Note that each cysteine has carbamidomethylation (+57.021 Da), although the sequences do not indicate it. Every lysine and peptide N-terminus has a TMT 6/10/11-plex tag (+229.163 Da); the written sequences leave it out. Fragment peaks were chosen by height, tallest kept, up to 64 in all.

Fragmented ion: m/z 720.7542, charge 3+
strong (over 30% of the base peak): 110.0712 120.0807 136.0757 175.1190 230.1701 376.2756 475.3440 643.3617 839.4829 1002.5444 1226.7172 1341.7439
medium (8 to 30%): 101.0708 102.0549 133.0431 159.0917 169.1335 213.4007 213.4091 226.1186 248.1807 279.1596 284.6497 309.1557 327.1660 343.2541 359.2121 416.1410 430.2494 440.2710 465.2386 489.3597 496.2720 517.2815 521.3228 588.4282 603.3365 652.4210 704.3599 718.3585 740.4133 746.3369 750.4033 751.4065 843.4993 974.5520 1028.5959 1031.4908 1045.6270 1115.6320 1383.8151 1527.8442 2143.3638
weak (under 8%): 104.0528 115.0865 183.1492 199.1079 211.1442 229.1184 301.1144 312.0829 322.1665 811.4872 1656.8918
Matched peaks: 376.28 -> y1 | 475.34 -> y2 | 588.43 -> y3 | 1045.63 -> y7 | 343.25 -> b1 | 643.36 -> b4 | 740.41 -> b5 | 839.48 -> b6 | 1002.54 -> b7 | 1115.63 -> b8 | 1028.60 -> y7-NH3 | 811.49 -> a6 | 974.55 -> a7 | 301.11 -> internal GDQ | 309.16 -> internal PTQ-H2O | 327.17 -> internal PTQ | 101.07 -> Q immonium | 104.05 -> M immonium | 136.08 -> Y immonium | 230.17 -> whole tag
Peptide call: LGDQPVYLPTQMLVK (high, 99%)
Elemental formula: C94[13C]8H168N20[15N]2O26S
Explained intensity: 46%
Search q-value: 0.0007
Protein's organism: Homo sapiens
Stretches of unproven order: G2-Q4, P9-M12

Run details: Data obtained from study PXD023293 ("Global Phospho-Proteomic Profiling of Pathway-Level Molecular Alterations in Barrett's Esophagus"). Derived from Homo sapiens. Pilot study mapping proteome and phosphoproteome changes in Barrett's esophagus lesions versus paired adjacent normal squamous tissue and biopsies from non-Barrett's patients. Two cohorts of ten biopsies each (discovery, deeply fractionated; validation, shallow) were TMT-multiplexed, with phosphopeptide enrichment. Sample details: material: esophageal biopsy; multiplexed: Barrett's esophagus, paired adjacent normal and non-Barrett's control biopsies. Peptides were produced with trypsin as the protease. Note that the instrument was Q Exactive HF-X. Multiply charged fragments may be listed at their singly charged m/z, since the data were charge-deconvoluted.